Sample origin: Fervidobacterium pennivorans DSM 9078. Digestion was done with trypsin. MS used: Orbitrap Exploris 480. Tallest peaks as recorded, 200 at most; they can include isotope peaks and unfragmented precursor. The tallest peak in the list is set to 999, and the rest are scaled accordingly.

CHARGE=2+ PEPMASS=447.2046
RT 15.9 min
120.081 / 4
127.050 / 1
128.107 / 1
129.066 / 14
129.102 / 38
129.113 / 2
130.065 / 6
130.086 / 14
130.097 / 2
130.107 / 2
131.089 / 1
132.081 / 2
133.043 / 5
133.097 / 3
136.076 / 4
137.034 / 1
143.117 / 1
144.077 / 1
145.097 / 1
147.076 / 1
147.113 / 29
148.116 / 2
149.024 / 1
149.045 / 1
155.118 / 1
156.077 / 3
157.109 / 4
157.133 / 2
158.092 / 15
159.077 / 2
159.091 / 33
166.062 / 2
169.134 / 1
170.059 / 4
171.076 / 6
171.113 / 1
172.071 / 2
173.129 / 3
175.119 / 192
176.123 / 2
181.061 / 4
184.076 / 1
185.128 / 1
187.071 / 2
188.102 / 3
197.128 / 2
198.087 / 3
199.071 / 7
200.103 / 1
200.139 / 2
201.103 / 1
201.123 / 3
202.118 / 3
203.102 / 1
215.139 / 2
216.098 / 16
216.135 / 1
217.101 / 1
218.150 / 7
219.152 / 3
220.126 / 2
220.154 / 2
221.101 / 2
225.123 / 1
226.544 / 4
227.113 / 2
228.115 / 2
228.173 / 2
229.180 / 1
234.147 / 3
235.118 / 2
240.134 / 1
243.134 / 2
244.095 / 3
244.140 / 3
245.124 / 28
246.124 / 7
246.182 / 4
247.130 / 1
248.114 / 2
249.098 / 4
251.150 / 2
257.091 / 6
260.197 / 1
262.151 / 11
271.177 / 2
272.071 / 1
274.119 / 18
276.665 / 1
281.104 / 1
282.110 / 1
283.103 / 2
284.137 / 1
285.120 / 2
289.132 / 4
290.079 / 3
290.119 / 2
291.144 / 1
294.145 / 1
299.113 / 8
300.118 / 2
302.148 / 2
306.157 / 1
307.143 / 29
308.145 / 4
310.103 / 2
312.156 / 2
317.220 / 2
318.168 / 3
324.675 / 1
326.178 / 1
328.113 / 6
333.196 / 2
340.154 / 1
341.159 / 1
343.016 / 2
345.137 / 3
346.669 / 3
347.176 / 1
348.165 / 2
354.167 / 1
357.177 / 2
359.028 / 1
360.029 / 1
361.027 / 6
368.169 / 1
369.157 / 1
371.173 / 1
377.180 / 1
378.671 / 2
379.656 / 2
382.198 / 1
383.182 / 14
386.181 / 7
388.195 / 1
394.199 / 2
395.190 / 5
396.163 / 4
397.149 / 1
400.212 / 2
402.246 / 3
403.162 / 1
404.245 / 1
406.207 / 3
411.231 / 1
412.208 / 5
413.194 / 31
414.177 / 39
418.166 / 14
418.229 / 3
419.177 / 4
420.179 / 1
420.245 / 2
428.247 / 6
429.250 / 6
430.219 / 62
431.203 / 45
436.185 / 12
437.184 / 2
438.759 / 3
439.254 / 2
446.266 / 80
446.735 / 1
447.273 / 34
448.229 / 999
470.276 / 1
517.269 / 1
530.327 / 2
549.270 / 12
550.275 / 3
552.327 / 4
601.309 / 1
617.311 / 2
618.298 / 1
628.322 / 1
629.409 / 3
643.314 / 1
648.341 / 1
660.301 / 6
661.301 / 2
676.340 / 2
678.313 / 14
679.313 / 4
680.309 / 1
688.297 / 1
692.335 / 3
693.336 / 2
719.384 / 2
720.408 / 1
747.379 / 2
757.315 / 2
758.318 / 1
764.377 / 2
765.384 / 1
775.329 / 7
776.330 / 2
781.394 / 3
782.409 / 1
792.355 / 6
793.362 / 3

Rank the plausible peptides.
TNELEC(cam)K
Certainty: 99%

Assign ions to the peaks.
129.102	y1-H2O+
130.086	y1-NH3+
131.089	y1-NH3+ isotope
133.043	immonium C(cam)
147.113	y1+
148.116	y1+ isotope
188.102	a2+
198.087	b2-H2O+
199.071	b2-NH3+
216.098	b2+
217.101	b2+ isotope
289.132	y2-H2O+
290.119	y2-NH3+
307.143	y2+
308.145	y2+ isotope
328.113	b3-NH3+
345.137	b3+
436.185	y3+
437.184	y3+ isotope
549.270	y4+
550.275	y4+ isotope
660.301	y5-H2O+
661.301	y5-H2O+ isotope
678.313	y5+
679.313	y5+ isotope
775.329	y6-NH3+
776.330	y6-NH3+ isotope
792.355	y6+
793.362	y6+ isotope

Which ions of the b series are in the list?
b2 and b3.

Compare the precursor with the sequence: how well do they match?
The theoretical value, m/z 447.2053, yields a relative error of -1.5 ppm.